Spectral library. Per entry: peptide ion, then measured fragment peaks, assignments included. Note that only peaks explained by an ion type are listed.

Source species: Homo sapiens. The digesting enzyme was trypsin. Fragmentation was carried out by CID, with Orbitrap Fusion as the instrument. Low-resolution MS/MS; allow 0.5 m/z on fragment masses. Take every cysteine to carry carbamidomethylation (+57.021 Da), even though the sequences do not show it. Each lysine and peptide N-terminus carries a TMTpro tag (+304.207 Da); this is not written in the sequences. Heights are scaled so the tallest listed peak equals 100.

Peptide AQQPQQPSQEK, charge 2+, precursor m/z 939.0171
BEGIN PEAKS
348.3 4 [a1]
376.3 15 [b1]
451.4 13 [y1]
504.4 18 [b2]
580.4 7 [y2]
604.4 7 [a3]
632.4 68 [b3]
633.4 9 [b3 isotope]
708.6 11 [y3]
795.4 10 [y4]
857.6 22 [b5]
874.5 11 [y5-18]
892.6 97 [y5]
893.5 24 [y5 isotope]
930.3 31 [precursor-18^2]
957.6 6 [a6]
985.6 74 [b6]
986.6 12 [b6 isotope]
1003.6 10 [y6-17]
1020.6 12 [y6]
1021.7 5 [y6 isotope]
1169.6 6 [b8]
1245.7 100 [y8]
1246.8 27 [y8 isotope]
1297.7 7 [b9]
1356.7 8 [y9-17]
1373.8 5 [y9]
1426.8 12 [b10]
1427.8 5 [b10 isotope]
1501.9 8 [y10]
END PEAKS
Assignment confidence: near certain

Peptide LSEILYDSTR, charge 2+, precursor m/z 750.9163
BEGIN PEAKS
363.2 84 [y3]
418.3 26 [b1]
634.4 41 [b3]
737.3 30 [y6-17]
741.7 71 [precursor-18^2]
860.6 40 [b5]
867.5 26 [y7]
996.5 18 [y8]
1023.6 19 [b6]
1083.5 63 [y9]
1084.5 27 [y9 isotope]
1138.6 100 [b7]
1139.7 38 [b7 isotope]
END PEAKS
Assignment confidence: near certain

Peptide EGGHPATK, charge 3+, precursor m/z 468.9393
BEGIN PEAKS
343.3 54 [b4^2]
351.8 67 [y4-18^2]
360.8 100 [y4^2]
391.7 6 [b5^2]
427.4 48 [b6^2]
434.3 7 [b1]
451.3 21 [y1]
452.4 6 [y1 isotope]
463.0 75 [precursor-18^3]
486.5 10 [y7^2]
491.4 2 [b2]
548.3 16 [b3]
549.3 3 [b3 isotope]
552.4 46 [y2]
553.4 11 [y2 isotope]
605.5 2 [y3-18]
623.5 20 [y3]
685.4 71 [b4]
686.3 27 [b4 isotope]
720.5 25 [y4]
721.6 7 [y4 isotope]
END PEAKS
Assignment confidence: near certain

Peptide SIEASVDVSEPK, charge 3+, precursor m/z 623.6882
BEGIN PEAKS
274.7 11 [y2^2]
437.3 7 [b6-18^2]
446.5 7 [b6^2]
451.3 5 [y1]
452.4 2 [y1 isotope]
503.7 10 [b7^2]
539.5 3 [y7^2]
544.3 2 [b8-18^2]
548.4 100 [y2]
549.4 22 [y2 isotope]
553.3 76 [b8^2]
587.8 14 [b9-18^2]
596.8 9 [b9^2]
652.5 62 [b10-18^2]
661.2 10 [b10^2]
677.4 5 [y3]
710.0 5 [b11^2]
764.4 6 [y4]
765.5 2 [y4 isotope]
873.5 2 [b6-18]
891.5 6 [b6]
892.5 2 [b6 isotope]
1006.5 4 [b7]
1007.6 2 [b7 isotope]
1321.7 3 [b10]
1322.7 2 [b10 isotope]
END PEAKS
Assignment confidence: near certain